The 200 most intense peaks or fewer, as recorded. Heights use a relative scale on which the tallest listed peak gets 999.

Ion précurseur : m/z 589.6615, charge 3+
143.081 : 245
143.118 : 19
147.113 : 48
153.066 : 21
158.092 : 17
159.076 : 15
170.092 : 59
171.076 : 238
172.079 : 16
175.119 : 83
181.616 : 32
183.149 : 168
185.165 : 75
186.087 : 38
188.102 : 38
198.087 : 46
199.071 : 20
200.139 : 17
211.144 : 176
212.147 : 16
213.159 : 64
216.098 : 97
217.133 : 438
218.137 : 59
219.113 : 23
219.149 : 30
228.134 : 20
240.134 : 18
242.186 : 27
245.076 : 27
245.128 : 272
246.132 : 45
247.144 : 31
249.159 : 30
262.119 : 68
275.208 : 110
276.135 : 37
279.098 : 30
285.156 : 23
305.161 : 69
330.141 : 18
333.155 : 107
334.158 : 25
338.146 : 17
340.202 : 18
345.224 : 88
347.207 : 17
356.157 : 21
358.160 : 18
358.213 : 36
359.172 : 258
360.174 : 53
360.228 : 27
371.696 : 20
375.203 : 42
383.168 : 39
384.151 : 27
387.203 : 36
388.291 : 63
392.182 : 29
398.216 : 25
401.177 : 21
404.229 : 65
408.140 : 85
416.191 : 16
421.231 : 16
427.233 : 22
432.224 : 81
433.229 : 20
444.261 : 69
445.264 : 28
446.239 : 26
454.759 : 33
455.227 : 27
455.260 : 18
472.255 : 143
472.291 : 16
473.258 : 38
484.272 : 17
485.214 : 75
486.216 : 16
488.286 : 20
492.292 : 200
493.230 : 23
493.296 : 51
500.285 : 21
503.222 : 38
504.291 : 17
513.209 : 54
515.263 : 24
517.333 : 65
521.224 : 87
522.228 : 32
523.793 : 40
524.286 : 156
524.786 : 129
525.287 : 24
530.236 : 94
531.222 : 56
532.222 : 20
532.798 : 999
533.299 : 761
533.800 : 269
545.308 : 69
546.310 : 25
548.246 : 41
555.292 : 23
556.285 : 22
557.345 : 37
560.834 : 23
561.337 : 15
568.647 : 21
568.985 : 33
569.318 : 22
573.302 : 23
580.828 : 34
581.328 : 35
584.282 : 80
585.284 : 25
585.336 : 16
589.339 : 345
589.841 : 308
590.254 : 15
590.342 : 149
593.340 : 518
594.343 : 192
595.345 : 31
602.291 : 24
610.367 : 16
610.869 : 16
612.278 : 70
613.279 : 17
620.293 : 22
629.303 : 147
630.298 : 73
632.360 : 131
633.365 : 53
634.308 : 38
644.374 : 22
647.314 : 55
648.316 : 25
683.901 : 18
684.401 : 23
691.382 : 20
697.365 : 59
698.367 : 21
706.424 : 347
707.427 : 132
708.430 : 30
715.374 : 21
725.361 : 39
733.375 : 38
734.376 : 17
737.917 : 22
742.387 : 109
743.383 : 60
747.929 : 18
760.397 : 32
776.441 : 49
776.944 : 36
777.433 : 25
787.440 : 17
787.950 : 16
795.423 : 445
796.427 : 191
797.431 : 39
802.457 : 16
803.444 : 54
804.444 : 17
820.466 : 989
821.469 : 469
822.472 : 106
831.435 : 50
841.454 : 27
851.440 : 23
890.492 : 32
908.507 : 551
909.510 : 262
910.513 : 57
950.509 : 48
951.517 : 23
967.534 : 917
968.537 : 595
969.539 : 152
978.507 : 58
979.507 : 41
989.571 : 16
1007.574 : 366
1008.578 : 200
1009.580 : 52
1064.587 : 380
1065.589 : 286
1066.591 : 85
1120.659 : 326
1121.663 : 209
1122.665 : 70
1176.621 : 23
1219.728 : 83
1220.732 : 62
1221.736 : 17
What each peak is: nothing assigned
Best hit: unidentified
Neutral mass: 1765.963 Da

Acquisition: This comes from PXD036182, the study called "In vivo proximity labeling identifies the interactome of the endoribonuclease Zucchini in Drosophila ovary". This sample is of Drosophila melanogaster origin. The sample: material: ovary; extract: streptavidin-enriched biotinylated peptides. The proteins were cleaved with trypsin. Instrument: Orbitrap Eclipse, HCD.